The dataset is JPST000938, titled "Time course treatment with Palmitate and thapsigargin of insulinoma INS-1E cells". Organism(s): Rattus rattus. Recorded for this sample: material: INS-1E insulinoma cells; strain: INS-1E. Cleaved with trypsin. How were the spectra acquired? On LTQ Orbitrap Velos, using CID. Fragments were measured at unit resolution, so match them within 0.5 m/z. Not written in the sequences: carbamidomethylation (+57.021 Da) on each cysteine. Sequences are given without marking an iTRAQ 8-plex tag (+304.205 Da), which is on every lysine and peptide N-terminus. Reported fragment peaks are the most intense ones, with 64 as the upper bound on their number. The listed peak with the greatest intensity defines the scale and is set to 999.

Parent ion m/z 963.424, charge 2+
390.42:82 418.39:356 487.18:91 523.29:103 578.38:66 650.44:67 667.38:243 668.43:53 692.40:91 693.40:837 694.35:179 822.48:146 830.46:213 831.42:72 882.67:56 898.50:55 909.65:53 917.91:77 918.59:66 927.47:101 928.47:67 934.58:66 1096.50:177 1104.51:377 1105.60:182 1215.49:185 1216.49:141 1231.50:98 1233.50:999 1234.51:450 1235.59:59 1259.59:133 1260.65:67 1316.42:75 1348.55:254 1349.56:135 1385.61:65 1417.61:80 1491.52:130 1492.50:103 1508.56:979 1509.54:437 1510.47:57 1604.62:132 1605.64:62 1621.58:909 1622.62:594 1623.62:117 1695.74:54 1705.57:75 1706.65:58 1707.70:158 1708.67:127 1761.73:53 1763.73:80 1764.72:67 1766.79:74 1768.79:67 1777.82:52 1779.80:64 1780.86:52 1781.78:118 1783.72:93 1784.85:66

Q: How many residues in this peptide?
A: It contains 13 residues.

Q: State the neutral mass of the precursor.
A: 1924.833 Da, i.e. (m/z − 1.00728) × 2.

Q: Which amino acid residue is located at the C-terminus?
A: Arginine (R).

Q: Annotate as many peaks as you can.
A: y4 (523.29), y6 +GS (667.38), y7 +Y (830.46), y9 +CN (1104.51), y10 +E (1233.50), y11 +D (1348.55), y12 +C (1508.56), b1 +I (418.39), b2 +C (578.38), b3 +D (693.40), b4 +E (822.48), b6 +CN (1096.50), b7 +Y (1259.59), y6-NH3 (650.44), y8-NH3 (927.47), y10-H2O (1215.49), y12-NH3 (1491.52), b9-H2O (1385.61), a1 (390.42), y6 iso1 (668.43), b3 iso1 (694.35), y7 iso1 (831.42), y8-NH3 iso1 (928.47), y9 iso1 (1105.60), y10 iso1 (1234.51), b7 iso1 (1260.65), y11 iso1 (1349.56), y12-NH3 iso1 (1492.50), y12 iso1 (1509.54)

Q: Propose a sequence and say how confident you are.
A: ICDECNYGSYQGR
Assignment confidence: firm, 99%

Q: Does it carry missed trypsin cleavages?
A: Missed sites: 0.